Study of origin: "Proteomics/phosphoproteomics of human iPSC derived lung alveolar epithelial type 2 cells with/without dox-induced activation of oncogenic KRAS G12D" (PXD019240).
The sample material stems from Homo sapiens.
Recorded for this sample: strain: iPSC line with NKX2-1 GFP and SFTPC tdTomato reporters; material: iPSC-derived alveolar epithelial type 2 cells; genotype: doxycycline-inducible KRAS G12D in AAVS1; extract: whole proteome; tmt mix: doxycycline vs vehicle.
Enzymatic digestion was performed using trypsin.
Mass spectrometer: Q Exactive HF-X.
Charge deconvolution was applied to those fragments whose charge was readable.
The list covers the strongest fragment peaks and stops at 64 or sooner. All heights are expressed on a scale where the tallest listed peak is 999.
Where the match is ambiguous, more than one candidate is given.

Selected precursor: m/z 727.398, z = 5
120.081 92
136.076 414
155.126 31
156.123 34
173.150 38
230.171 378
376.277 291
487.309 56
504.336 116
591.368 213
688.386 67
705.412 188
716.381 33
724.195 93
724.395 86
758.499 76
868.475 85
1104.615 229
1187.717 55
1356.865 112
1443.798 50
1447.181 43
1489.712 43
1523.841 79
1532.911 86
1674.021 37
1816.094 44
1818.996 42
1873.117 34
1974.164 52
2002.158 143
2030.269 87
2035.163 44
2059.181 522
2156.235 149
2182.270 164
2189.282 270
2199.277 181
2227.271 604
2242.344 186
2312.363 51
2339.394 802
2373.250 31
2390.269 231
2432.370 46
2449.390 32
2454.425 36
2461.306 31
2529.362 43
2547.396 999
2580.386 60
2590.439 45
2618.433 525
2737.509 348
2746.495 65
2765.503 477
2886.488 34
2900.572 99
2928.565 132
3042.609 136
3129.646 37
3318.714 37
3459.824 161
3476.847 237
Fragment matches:
  376.277 y1
  504.336 y2
  591.368 y3
  705.412 y4
  868.475 y5
  2529.362 y16
  1104.615 b6
  1532.911 b8
  2189.282 b12
  2432.370 b14
  2547.396 b15
  2618.433 b16
  2765.503 b17
  2928.565 b18
  3042.609 b19
  3129.646 b20
  487.309 y2-NH3
  688.386 y4-NH3
  2590.439 a16
  2737.509 a17
  2900.572 a18
  716.381 internal K[TMT6plex]DNE
  120.081 F immonium
  136.076 Y immonium
  230.171 cleaved tag
First choice: [TMT6plex]-AAMK[TMT6plex]EDAK[TMT6plex]PSK[TMT6plex]DNEDAFYNSQK[TMT6plex] - 99%
Mods: a TMT 6/10/11-plex tag on the N-terminus, a TMT 6/10/11-plex tag on K4, a TMT 6/10/11-plex tag on K8, a TMT 6/10/11-plex tag on K11 and a TMT 6/10/11-plex tag on K22; Chemical formula: C145[13C]20H263N34[15N]5O49S; Intensity explained: 53%; Bond coverage: 11 of 21; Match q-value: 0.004; Neutral mass: 3631.954 Da; Residues the ladder does not order: A1-D6, A7-K8, P9-D12, N13-E14